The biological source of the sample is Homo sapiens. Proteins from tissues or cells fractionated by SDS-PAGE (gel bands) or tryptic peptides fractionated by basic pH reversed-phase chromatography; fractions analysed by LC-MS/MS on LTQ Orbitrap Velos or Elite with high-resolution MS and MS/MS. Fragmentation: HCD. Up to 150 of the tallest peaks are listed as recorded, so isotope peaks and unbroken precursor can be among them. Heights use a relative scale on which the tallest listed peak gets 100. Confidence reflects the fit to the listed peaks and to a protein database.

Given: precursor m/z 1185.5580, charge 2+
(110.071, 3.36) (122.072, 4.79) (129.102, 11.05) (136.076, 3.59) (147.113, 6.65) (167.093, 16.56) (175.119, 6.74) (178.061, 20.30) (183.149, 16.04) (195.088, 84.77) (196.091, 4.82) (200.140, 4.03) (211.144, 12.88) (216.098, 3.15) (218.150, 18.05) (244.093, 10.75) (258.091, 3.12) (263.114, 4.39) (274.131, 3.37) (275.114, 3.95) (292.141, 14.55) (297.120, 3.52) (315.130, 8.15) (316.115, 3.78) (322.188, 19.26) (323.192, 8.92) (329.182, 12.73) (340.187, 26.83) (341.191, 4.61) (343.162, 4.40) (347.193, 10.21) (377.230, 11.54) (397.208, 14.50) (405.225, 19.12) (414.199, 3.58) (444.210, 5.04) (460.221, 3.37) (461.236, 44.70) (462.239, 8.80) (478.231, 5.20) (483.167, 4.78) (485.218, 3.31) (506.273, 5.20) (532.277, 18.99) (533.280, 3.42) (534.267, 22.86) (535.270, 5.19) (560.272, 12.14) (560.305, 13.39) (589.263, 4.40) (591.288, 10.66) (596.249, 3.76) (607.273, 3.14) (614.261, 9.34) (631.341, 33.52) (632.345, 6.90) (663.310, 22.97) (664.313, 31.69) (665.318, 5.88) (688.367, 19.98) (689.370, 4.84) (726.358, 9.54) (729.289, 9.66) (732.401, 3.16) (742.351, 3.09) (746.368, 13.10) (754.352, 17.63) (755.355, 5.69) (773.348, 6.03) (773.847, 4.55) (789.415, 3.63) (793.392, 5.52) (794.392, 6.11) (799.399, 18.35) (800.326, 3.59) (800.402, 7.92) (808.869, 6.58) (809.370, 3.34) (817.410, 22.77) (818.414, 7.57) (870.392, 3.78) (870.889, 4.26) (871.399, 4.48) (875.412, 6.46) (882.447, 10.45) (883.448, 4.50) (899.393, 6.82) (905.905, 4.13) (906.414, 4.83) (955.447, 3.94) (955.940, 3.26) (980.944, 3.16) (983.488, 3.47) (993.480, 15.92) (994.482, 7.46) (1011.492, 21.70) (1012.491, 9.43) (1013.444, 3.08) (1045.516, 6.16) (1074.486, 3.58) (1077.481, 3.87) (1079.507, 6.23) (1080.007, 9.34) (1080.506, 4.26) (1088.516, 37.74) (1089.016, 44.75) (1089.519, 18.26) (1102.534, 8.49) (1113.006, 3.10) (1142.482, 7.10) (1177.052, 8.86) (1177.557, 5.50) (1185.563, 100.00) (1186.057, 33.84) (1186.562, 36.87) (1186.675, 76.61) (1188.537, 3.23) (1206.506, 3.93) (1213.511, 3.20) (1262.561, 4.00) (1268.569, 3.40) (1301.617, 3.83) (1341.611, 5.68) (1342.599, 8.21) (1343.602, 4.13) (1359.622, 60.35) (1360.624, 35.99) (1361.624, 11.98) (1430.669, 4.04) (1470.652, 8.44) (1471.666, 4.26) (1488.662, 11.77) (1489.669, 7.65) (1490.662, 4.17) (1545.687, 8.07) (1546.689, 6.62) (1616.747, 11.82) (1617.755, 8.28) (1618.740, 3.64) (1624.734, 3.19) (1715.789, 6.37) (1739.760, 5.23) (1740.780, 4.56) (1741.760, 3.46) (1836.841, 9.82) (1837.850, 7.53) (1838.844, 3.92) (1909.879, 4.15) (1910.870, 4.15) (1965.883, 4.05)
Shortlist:
  GHPLEGYKEPC[Carbamidomethyl]GGLEDAVNEAK | 99%
Modified residues: carbamidomethylation on C11
Elemental formula: C101H156N28O36S
Theoretical neutral mass: 2369.0958 Da
Precursor mass error: +2.4 ppm
Share of listed intensity explained: 74%
Bond coverage: 19 of 21
Protein: Collagen alpha-1(VI) chain (COL6A1, P12109)
Residues: 159-180
Species: Homo sapiens
Precursor neutral mass: 2369.101 Da
Order taken from the database: G1-H2, G13-L14
Assignments:
110.071 → imm H
129.102 → y1-H2O
136.076 → imm Y
147.113 → y1
167.093 → a2
183.149 → int(PL-CO)
195.088 → b2
196.091 → b2 iso1
200.140 → y2-H2O
211.144 → int(PL)
216.098 → int(NE-CO)
218.150 → y2
244.093 → int(NE)
258.091 → int(PC[Carbamidomethyl])
274.131 → b3-H2O
292.141 → b3
297.120 → int(NEA-H2O)
315.130 → int(NEA)
316.115 → int(EDA)
329.182 → y3-H2O
340.187 → int(PLE)
341.191 → int(PLE) iso1
343.162 → int(VNE)
347.193 → y3
377.230 → a4
397.208 → int(PLEG)
405.225 → b4
414.199 → int(AVNE)
444.210 → y4-NH3
461.236 → y4
462.239 → y4 iso1
478.231 → int(EGYK)
485.218 → int(PC[Carbamidomethyl]GGL)
506.273 → a5
534.267 → b5
535.270 → b5 iso1
560.272 → int(PLEGY)
560.305 → y5
591.288 → b6
614.261 → int(PC[Carbamidomethyl]GGLE)
631.341 → y6
632.345 → y6 iso1
688.367 → int(PLEGYK)
689.370 → int(PLEGYK) iso1
726.358 → a7
746.368 → y7
754.352 → b7
755.355 → b7 iso1
870.392 → b16++
870.889 → b16++ iso1
875.412 → y8
882.447 → b8
883.448 → b8 iso1
905.905 → b17++
906.414 → b17++ iso1
955.447 → b18++
983.488 → a9
993.480 → b9-H2O
994.482 → b9-H2O iso1
1011.492 → b9
1012.491 → b9 iso1
1045.516 → y10
1079.507 → y20-H2O++
1080.007 → y20-NH3++
1080.506 → y20-NH3++ iso1
1088.516 → y20++
1089.016 → y20++ iso1
1089.519 → y20++ iso2
1102.534 → y11
1177.052 → precursor-NH3++
1177.557 → precursor-NH3++ iso1
1185.563 → precursor++
1186.057 → precursor++ iso1
1186.562 → precursor++ iso2
1262.561 → y12
1268.569 → b11
1341.611 → y13-H2O
1342.599 → y13-NH3
1343.602 → y13-NH3 iso1
1359.622 → y13
1360.624 → y13 iso1
1361.624 → y13 iso2
1470.652 → y14-H2O
1471.666 → y14-H2O iso1
1488.662 → y14
1489.669 → y14 iso1
1490.662 → y14 iso2
1616.747 → y15
1617.755 → y15 iso1
1624.734 → b15
1739.760 → b16
1836.841 → y17
1837.850 → y17 iso1
1838.844 → y17 iso2
1909.879 → b18
1910.870 → b18 iso1
1965.883 → y18